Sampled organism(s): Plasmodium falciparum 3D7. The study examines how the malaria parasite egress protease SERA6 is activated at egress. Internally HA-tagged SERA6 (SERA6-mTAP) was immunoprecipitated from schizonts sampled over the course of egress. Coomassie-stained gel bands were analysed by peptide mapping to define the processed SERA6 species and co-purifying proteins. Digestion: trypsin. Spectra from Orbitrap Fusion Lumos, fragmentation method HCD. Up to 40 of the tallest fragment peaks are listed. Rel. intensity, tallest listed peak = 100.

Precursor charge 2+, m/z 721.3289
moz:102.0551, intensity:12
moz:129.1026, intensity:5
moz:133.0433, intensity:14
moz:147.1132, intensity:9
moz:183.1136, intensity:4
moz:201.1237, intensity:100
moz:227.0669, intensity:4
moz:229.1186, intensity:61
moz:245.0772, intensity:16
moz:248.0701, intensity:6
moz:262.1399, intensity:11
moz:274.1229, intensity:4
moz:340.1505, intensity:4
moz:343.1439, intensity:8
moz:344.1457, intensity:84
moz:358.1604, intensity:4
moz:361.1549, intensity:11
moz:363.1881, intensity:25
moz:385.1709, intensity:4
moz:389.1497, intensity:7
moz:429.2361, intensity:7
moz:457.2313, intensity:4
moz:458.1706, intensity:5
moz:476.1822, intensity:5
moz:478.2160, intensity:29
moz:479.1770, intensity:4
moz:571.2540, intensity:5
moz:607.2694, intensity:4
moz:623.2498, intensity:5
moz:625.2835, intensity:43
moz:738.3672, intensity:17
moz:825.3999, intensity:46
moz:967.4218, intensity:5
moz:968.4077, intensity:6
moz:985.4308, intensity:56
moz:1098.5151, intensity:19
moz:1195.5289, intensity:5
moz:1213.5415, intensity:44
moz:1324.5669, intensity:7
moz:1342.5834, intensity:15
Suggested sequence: VEDLC(cam)SLFDTDK
Match confidence: high
Modified residues: carbamidomethylation on C5
Molecular formula: C61H96N14O24S
Calculated mass: 1440.6443 Da
Mass error: -0.7 ppm
Matched intensity: 97%
Backbone bonds with an ion: 11 of 11
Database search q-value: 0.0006
Observed mass: 1440.643 Da
Termini: one end was not made by the enzyme
Assignments: immonium E 102.0551 | y1-H2O 129.1026 | immonium C(cam) 133.0433 | y1 147.1132 | a2 201.1237 | int(ED-H2O) 227.0669 | b2 229.1186 | int(ED) 245.0772 | int(C(cam)S) 248.0701 | y2 262.1399 | int(LC(cam)) 274.1229 | int(EDL-H2O) 340.1505 | int(LC(cam)S-H2O) 343.1439 | b3 344.1457 | int(EDL) 358.1604 | int(LC(cam)S) 361.1549 | y3 363.1881 | int(DLC(cam)) 389.1497 | a4 429.2361 | b4 457.2313 | int(DLC(cam)S) 476.1822 | y4 478.2160 | int(FDTD) 479.1770 | y10++ 607.2694 | y5 625.2835 | y6 738.3672 | y7 825.3999 | y8-H2O 967.4218 | y8-NH3 968.4077 | y8 985.4308 | y9 1098.5151 | y10-H2O 1195.5289 | y10 1213.5415 | y11-H2O 1324.5669 | y11 1342.5834